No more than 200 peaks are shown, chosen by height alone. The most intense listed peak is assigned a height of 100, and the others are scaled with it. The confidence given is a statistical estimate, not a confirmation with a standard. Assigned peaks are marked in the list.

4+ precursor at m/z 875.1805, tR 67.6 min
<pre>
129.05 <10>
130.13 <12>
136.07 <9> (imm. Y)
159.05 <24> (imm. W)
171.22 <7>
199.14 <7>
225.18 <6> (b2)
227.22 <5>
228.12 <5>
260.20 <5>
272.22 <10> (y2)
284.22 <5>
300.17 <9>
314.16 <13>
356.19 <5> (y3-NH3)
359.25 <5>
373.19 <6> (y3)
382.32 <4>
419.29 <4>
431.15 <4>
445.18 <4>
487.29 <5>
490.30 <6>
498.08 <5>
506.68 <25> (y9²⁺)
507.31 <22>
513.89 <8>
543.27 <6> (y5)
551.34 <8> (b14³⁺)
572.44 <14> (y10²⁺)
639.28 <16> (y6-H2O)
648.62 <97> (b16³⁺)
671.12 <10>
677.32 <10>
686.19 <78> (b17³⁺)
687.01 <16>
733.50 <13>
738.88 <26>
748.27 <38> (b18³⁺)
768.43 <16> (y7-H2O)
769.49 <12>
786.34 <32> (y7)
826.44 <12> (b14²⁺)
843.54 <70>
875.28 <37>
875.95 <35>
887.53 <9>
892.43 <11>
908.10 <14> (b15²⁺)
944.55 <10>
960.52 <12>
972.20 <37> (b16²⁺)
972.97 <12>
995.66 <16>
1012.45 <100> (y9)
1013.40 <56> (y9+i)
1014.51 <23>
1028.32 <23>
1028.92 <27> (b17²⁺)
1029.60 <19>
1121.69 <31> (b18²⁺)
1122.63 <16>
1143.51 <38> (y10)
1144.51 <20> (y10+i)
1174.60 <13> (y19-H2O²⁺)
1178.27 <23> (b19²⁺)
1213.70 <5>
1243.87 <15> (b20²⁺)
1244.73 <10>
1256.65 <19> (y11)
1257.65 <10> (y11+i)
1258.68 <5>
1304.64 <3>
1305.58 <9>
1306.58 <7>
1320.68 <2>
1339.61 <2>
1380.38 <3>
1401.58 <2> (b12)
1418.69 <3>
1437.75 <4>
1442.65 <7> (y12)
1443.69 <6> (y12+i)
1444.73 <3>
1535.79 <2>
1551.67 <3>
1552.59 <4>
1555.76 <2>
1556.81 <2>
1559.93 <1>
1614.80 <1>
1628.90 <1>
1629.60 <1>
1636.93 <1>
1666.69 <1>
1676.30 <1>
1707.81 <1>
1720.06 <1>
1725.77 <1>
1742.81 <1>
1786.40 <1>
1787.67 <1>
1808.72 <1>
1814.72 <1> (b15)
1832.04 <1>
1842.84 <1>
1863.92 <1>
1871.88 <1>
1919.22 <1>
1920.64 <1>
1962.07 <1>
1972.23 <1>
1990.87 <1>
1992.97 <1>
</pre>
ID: HSEYNPSSTERLHLYQIWIMPEENGITPR
Confidence in the match: almost certain
Modifications: none
Calculated monoisotopic mass: 3496.6834 Da
Intensity explained: 57%

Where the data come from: The sample was digested using trypsin. Which instrument and fragmentation? Orbitrap Fusion and HCD. The fragment scans are low resolution (about ±0.5 m/z).